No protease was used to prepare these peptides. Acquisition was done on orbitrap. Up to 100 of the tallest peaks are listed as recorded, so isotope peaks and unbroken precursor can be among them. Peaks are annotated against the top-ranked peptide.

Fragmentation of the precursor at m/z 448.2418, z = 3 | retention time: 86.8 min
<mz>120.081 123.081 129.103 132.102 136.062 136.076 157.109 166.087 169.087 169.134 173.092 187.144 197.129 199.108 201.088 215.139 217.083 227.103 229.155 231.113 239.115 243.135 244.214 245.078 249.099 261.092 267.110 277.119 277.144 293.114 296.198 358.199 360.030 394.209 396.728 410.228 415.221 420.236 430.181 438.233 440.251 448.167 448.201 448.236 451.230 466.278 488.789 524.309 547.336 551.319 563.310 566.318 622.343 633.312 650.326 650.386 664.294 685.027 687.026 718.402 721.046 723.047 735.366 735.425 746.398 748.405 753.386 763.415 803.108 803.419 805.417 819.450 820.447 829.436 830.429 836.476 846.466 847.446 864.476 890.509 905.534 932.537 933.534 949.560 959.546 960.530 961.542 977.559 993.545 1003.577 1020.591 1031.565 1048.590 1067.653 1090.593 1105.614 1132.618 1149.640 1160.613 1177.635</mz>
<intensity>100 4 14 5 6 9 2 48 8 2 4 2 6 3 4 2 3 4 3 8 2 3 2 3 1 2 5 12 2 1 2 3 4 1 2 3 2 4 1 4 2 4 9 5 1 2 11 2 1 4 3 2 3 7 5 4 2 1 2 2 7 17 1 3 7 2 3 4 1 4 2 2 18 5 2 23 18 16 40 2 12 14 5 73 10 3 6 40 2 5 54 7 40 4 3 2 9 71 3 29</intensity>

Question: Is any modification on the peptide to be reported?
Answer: None.

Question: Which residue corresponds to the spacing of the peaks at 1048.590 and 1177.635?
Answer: The difference is 129.045, which corresponds to glutamate (E), residue mass 129.043.

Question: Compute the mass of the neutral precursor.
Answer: 1341.704 Da, found by subtracting 1.00728 from the m/z and multiplying the difference by 3.

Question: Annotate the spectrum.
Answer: 166.087 (y1), 563.310 (b4), 650.326 (b5), 763.415 (b6), 864.476 (b7), 977.559 (b8), 1048.590 (b9), 1177.635 (b10), 277.119 (y2-H2O), 633.312 (b5-NH3), 746.398 (b6-NH3), 846.466 (b7-H2O), 847.446 (b7-NH3), 959.546 (b8-H2O), 960.530 (b8-NH3), 1031.565 (b9-NH3), 1160.613 (b10-NH3), 622.343 (a5), 735.425 (a6), 836.476 (a7), 949.560 (a8), 1020.591 (a9), 1149.640 (a10), 173.092 (internal-AE-CO), 187.144 (internal-LT-CO), 197.129 (internal-LT-H2O), 201.088 (internal-AE), 215.139 (internal-LT), 415.221 (internal-TIAE), 120.081 (Imm-F), 136.076 (Imm-Y)

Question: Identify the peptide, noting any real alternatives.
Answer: RYSRSLTIAEF
Certainty: near certain

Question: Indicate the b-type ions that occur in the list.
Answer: b4, b5, b6, b7, b8, b9 and b10.

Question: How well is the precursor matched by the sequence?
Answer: The calculated m/z equals 448.2420; accordingly, the error equals -0.4 ppm.

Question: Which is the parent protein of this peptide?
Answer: Tubulin-folding cofactor B (TBCB, Q99426), residues 27 to 37.

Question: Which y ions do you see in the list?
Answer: y1.